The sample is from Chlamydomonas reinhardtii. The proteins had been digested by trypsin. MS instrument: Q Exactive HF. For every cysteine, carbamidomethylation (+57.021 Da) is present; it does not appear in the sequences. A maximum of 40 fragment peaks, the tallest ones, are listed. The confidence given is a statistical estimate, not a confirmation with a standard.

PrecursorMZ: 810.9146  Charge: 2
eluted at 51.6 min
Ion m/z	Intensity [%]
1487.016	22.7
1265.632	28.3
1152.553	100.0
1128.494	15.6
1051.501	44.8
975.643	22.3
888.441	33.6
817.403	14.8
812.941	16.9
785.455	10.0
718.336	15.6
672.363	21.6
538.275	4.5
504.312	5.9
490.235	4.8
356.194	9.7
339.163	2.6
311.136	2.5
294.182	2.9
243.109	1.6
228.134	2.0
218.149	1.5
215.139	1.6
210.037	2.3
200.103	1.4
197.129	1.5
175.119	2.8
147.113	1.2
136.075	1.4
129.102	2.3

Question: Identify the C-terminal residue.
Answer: Arginine (R).

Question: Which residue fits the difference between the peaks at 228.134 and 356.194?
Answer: Between the peaks lies a gap of 128.060, matching glutamine (Q), for which the residue mass is 128.059.

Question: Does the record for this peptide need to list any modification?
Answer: No reportable modification.

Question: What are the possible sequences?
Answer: LNQITYAVLDEADR [0.99]

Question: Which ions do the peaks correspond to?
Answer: y10 = 1152.553 | y9 = 1051.501 | y8 = 888.441 | y11 = 1265.632 | y6 = 718.336 | y7 = 817.403 | b3 = 356.194 | y1 = 175.119 | b3-NH3 = 339.163 | b2 = 228.134 | int. IT = 215.139 | int. NQ = 243.109 | int. IT-H2O = 197.129 | Y immonium = 136.075